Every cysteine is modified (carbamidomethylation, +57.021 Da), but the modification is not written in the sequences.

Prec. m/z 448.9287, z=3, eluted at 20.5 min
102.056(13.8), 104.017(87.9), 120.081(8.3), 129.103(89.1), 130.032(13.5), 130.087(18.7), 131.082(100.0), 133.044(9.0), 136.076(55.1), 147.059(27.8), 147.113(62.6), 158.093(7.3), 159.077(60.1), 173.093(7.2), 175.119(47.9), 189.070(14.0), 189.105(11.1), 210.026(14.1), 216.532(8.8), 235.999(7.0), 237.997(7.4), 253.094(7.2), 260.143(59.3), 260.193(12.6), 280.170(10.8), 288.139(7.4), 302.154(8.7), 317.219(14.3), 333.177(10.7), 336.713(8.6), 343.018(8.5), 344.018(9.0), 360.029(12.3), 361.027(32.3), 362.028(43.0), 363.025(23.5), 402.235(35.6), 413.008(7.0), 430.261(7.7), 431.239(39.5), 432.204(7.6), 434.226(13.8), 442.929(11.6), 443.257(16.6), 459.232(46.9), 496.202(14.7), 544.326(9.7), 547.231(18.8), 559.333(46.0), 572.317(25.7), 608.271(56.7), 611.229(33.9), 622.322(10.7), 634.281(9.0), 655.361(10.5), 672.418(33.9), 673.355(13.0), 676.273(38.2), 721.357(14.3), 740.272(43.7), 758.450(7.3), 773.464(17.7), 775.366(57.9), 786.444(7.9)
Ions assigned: y(1)-NH3 = 158.093; y(1) = 175.119; y(4)++ = 280.170; y(5)++ = 336.713; y(3) = 431.239; precursor-H2O+++ = 442.929; precursor-NH3+++ = 443.257; b(4) = 459.232; y(4) = 559.333; b(5) = 572.317; b(6)-H2O = 655.361; y(5) = 672.418; a(7) = 758.450; y(6) = 773.464; b(7) = 786.444
Proposed peptide: RSTNLTLKQQR
Estimated confidence: 99%
PTMs: none
Mass error: +0.7 ppm
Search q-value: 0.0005
Taxon: Ectocarpus siliculosus
Order not fixed by the main ion series: R1-N4

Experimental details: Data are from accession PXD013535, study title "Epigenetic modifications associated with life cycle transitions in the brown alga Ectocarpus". The sample was prepared from Ectocarpus siliculosus. Experimental condition: strain: Ec32; material: histones from isolated nuclei; extract: acid-extracted histones, SDS-PAGE gel band, protease digest. Digestion enzyme: trypsin. Spectra from Q Exactive HF-X, fragmentation method HCD.